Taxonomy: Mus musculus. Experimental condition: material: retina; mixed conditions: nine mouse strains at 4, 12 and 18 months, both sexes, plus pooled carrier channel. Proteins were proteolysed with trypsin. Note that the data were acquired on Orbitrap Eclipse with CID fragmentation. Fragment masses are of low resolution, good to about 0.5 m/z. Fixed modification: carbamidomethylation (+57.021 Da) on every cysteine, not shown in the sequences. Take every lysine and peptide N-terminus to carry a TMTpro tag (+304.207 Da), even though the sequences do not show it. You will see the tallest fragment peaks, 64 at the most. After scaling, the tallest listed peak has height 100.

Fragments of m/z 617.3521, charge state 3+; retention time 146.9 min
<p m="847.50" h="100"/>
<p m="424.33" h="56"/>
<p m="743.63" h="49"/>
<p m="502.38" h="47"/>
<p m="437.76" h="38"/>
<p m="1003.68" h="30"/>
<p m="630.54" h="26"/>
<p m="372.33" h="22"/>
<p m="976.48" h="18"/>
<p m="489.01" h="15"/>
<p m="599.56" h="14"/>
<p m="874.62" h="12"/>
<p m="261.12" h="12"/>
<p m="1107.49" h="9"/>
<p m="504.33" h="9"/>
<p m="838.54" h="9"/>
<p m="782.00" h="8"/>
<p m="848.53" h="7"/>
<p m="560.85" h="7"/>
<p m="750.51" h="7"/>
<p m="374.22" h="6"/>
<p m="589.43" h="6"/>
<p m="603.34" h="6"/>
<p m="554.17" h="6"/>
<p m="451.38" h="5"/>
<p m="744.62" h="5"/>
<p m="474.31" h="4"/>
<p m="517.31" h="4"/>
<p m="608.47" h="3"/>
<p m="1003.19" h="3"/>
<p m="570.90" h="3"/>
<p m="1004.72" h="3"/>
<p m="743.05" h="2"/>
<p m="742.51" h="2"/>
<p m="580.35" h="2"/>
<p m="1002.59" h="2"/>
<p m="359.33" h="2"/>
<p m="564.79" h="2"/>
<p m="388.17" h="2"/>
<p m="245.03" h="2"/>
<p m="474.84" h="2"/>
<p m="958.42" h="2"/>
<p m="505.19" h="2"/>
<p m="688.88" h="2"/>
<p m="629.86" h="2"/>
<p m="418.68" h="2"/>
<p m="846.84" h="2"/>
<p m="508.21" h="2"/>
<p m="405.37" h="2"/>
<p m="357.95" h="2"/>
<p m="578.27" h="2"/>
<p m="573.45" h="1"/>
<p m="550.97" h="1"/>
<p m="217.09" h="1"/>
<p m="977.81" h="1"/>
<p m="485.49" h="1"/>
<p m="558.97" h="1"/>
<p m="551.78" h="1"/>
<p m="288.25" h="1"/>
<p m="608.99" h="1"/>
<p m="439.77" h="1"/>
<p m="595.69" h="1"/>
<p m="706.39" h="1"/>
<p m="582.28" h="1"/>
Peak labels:
y7 847.50
y7²⁺ 424.33
b4 743.63
b6²⁺ 502.38
b5²⁺ 437.76
b6 1003.68
b3 630.54
b4²⁺ 372.33
y8 976.48
y8²⁺ 489.01
b5 874.62
y9 1107.49
b12²⁺ 838.54
b11²⁺ 782.00
y7 isotope 848.53
y6 750.51
y5 603.34
y9²⁺ 554.17
b4 isotope 744.62
y4 474.31
b2 517.31
b6 isotope 1004.72
y3 359.33
Best candidate: LVILMEPFEDALR, probability 99%
Elemental formula: C79[13C]7H141N17[15N]2O23S | Calculated monoisotopic mass: 1849.0344 Da | Mass error: +0.0 ppm | Bond coverage: 11 of 12 | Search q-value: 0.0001 | Protein: Long-chain-fatty-acid--CoA ligase 6 (Acsl6, Q91WC3) | Residues: 223-235 | Organism: Mus musculus | Measured neutral mass: 1849.034 Da | Residues the ladder does not order: L1-V2